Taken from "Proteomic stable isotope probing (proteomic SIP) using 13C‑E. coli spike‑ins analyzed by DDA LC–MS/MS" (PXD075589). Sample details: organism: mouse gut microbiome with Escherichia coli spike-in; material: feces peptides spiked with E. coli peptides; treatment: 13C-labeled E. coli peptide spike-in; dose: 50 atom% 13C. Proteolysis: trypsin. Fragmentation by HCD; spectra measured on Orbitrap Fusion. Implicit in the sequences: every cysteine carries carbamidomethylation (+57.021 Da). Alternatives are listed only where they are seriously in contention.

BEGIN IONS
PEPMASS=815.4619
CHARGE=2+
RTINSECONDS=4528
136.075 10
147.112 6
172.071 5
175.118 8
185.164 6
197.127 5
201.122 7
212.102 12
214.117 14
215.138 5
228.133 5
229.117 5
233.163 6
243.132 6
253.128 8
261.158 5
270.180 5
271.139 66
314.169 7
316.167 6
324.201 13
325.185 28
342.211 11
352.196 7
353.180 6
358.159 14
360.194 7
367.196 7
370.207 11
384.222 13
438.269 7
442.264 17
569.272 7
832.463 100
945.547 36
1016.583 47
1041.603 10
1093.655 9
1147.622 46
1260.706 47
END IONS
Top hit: VNGVLMALPVYLAGGR (confident)
Precursor error: +1.2 ppm; Bond coverage: 9 of 15; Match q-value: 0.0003; Precursor neutral mass: 1628.909 Da
Interpreted peaks: 136.075 (imm Y); 172.071 (int NG); 175.118 (y1); 197.127 (int PV); 214.117 (b2); 253.128 (b3-H2O); 270.180 (int GVL); 271.139 (b3); 316.167 (int LMA); 342.211 (a4); 352.196 (b4-H2O); 353.180 (b4-NH3); 360.194 (y4); 370.207 (b4); 384.222 (int NGVL); 832.463 (y8); 945.547 (y9); 1016.583 (y10); 1147.622 (y11); 1260.706 (y12)